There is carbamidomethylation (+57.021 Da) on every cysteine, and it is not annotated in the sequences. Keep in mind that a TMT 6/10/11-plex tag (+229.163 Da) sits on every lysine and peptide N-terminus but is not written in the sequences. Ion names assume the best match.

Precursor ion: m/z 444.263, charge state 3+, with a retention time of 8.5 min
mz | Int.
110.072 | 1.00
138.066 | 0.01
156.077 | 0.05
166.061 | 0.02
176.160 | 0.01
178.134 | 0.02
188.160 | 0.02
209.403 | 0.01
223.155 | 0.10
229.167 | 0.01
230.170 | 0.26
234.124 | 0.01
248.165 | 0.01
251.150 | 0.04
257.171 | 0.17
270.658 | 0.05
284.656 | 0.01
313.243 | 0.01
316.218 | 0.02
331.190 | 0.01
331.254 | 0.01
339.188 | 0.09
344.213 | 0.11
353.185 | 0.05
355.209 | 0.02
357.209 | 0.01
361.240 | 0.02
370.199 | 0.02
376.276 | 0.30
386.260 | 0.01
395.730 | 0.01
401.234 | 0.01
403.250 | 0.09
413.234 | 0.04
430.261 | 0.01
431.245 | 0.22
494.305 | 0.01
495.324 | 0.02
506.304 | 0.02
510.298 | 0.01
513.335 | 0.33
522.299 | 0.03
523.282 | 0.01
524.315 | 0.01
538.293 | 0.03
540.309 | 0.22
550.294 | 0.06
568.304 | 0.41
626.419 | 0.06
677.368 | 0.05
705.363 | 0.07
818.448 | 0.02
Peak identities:
110.072: Imm-H
223.155: internal HI-CO
230.170: tag ion
251.150: internal HI
257.171: y2^2+
284.656: b3^2+
316.218: a1
344.213: b1
353.185: b4^2+
376.276: y1
403.250: a2
413.234: b2-H2O
431.245: b2
495.324: y2-H2O
513.335: y2
540.309: a3
550.294: b3-H2O
568.304: b3
626.419: y3
677.368: a4
705.363: b4
818.448: b5
Sequence: NSHHIHK (99%)
Mods: only the fixed ones; Calculated mass: 1329.7671 Da; Matched intensity: 86%; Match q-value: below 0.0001; Residues whose order the peaks leave open: none

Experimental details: Sample species: Homo sapiens. Sample details: run type: fraction series; material: cells; fraction: 7. The proteins had been digested by trypsin. Measured on Q Exactive HF (HCD).